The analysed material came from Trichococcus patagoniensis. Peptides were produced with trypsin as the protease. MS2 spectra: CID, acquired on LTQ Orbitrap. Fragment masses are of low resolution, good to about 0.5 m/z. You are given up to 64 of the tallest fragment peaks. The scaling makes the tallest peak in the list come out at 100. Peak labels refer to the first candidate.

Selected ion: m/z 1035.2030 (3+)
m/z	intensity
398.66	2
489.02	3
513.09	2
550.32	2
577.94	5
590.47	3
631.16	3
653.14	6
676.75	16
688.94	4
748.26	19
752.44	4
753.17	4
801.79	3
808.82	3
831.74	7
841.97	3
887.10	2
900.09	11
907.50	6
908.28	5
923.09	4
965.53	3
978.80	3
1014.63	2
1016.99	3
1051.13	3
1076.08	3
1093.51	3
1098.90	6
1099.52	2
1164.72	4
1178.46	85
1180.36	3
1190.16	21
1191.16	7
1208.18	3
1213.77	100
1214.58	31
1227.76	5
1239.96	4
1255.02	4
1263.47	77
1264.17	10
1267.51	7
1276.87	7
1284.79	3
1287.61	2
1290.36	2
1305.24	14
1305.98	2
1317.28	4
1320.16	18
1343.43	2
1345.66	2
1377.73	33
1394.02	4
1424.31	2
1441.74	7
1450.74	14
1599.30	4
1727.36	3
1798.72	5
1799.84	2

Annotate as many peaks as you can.
577.94 b5; 653.14 y12++; 748.26 b7; 831.74 y16++; 900.09 b17++; 907.50 y8; 1016.99 y19++; 1093.51 y10; 1098.90 b21++; 1178.46 y22++; 1190.16 y11-H2O; 1191.16 y11-H2O isotope; 1213.77 y23++; 1263.47 y24++; 1305.24 y12; 1320.16 y25++; 1377.73 y26++; 1394.02 b26++; 1450.74 b27++; 1798.72 b17; 1799.84 b17 isotope

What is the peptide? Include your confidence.
DAYDLVAPILEQISAKAPDGEPC[Carbamidomethyl]VAYIGK [99%]

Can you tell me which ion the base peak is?
m/z 1213.77 = y23++; the last 23 residues (APILEQISAKAPDGEPCVAYIGK), charge 2+.